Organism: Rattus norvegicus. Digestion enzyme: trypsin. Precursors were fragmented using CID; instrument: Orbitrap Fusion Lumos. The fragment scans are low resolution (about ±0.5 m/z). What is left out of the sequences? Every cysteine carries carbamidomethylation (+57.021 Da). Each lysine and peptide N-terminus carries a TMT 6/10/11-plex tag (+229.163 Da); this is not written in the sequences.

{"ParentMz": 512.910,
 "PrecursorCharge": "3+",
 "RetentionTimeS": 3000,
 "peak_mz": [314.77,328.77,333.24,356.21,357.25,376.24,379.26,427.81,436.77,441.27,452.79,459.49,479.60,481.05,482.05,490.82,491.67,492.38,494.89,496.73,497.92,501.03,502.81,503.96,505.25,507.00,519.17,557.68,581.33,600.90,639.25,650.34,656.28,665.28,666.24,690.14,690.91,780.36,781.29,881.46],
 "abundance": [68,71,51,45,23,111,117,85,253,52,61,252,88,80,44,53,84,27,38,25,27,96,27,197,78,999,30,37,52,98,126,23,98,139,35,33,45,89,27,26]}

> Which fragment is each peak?
507.00 precursor-18^3; 436.77 b5^2; 665.28 y3; 639.25 b3-17; 379.26 b4^2; 376.24 y1; 656.28 b3; 780.36 y4; 427.81 b5-18^2; 505.25 y2; 328.77 b3^2; 441.27 y5^2; 581.33 b7^2; 333.24 y3^2; 666.24 y3+i; 519.17 b2; 781.29 y4+i; 881.46 y5

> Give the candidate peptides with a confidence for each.
CEHTDCEK 99%

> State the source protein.
Protein tyrosine phosphatase CD45 (CD45, Q9JK90), residues 91 to 98 (not unique: other genes encoding it, 3).

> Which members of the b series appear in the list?
b2, b3, b4, b5 and b7.